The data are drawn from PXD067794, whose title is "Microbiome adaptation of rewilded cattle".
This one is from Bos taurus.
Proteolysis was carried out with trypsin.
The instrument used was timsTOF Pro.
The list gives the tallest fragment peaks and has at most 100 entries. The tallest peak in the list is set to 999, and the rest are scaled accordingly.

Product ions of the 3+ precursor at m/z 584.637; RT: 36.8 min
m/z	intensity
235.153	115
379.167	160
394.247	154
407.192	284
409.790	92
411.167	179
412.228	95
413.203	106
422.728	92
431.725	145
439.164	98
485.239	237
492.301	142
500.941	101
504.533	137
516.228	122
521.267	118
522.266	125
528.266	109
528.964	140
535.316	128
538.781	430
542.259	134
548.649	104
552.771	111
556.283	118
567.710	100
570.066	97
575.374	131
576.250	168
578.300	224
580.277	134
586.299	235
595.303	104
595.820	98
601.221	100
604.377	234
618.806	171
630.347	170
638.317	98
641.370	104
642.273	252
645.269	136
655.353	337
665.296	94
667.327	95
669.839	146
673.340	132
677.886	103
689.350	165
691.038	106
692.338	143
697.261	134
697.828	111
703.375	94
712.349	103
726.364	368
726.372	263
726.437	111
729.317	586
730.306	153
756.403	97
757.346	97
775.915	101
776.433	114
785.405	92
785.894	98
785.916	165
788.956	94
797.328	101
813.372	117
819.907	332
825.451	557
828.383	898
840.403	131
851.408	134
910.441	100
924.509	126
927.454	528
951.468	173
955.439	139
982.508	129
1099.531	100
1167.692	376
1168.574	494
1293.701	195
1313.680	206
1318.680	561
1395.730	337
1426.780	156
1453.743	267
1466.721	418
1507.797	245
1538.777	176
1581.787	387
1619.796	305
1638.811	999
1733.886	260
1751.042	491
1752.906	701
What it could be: {"LGADGQLAVVVSDDHAGK": "99%"}
Elemental formula: C74H122N22O27
Calculated monoisotopic mass: 1750.8850 Da
Intensity explained: 30%
Cleavages seen: 11 of 17
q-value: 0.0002
Protein match: Fc gamma binding protein (FCGBP, A0AAA9SGY6)
Residues: 2947-2964
Taxon: Bos taurus
Neutral mass: 1750.889 Da
Residues the ladder does not order: A3-D4, G5-Q6, H15-K18
Matched peaks:
y4: 412.228
b6: 542.259
b7-NH3: 638.317
y6: 642.273
b7: 655.353
y14-H2O 2+: 689.350
b8: 726.372
y7: 729.317
y17 2+: 819.907
b9: 825.451
y8: 828.383
y9-NH3: 910.441
b10: 924.509
y9: 927.454
y14: 1395.730
y16: 1581.787
y17: 1638.811